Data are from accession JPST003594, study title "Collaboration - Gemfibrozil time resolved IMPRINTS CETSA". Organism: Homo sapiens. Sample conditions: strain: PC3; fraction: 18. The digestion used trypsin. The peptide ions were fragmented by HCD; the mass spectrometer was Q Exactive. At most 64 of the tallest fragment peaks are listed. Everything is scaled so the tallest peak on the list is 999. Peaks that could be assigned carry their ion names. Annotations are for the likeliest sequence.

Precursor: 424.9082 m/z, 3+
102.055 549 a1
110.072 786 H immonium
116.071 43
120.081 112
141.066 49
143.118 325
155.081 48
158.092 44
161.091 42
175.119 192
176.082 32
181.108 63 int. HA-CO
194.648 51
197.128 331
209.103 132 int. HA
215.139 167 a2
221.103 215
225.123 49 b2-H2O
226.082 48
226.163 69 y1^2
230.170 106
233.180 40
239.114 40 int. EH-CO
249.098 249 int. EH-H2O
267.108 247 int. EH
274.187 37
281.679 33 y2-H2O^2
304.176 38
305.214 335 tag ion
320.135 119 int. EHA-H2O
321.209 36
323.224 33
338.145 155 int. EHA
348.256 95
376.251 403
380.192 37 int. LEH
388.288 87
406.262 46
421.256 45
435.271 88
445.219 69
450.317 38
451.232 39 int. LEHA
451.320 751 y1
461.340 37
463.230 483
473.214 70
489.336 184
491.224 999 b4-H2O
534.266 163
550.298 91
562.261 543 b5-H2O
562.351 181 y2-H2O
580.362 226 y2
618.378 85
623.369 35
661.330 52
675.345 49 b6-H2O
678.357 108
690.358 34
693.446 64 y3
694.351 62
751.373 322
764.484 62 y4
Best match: ELEHALEK(+304.21) 98%
PTMs: a TMTpro tag on K8
Chemical formula: C50[13C]7H94N12[15N]2O18
Calculated mass: 1271.7046 Da
Error: -1.4 ppm
Cleavages seen: 4 of 7
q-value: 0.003
Protein: Porphobilinogen deaminase (HMBS, P08397)
Residues: 80-87
Species: Homo sapiens
Measured neutral mass: 1271.703 Da